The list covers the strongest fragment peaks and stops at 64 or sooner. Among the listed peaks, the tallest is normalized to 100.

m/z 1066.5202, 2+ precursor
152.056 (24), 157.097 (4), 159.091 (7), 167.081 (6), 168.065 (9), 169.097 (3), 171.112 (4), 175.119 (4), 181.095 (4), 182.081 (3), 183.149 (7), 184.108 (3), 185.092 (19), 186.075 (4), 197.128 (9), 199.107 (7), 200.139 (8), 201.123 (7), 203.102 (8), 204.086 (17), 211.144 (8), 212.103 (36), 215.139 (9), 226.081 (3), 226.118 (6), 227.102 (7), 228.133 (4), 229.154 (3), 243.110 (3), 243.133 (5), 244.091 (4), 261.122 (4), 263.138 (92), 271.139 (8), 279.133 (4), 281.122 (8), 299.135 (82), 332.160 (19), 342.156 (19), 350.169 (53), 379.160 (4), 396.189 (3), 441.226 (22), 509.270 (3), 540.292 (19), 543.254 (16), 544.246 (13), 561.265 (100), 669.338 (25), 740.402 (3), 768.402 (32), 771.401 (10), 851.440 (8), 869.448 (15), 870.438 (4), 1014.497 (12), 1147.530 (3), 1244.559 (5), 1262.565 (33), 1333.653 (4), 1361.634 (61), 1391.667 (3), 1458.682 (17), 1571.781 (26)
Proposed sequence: GFHVVEVTYDDVPIPNSPF (0.99)
Modified residues: none
Error: -0.2 ppm
Share of listed intensity explained: 82%
Cleavages seen: 13 of 18
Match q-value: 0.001
Measured neutral mass: 2131.026 Da
Peptide ends: one end was not made by the enzyme
Stretches of unproven order: G1-H3, Y9-D10, P15-N16, P18-F19
Fragment ions: internal-SP-CO 157.097, internal-SP-H2O 167.081, internal-PI-CO 183.149, internal-PN-CO 184.108, internal-SP 185.092, internal-VP 197.128, internal-VT 201.123, internal-PI 211.144, internal-PN 212.103, y2+ 263.138, internal-PNS-H2O 281.122, internal-PNS 299.135, y3-H2O+ 332.160, b3+ 342.156, y3+ 350.169, internal-PNSP 396.189, b4+ 441.226, internal-PIPNS 509.270, b5+ 540.292, y5-H2O+ 543.254, y5-NH3+ 544.246, y5+ 561.265, b6+ 669.338, a7+ 740.402, b7+ 768.402, y7+ 771.401, b8-H2O+ 851.440, b8+ 869.448, b9-H2O+ 1014.497, b10+ 1147.530, b11-H2O+ 1244.559, b11+ 1262.565, b12+ 1361.634, b13+ 1458.682, b14+ 1571.781

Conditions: This sample is of Mus musculus origin. Experimental condition: strain: NOD; material: pancreatic islets. The peptides result from digestion with trypsin. Note that the instrument was timsTOF. Peaks come from MaxQuant's processed lists, in which most multiply charged fragments are given as 1+.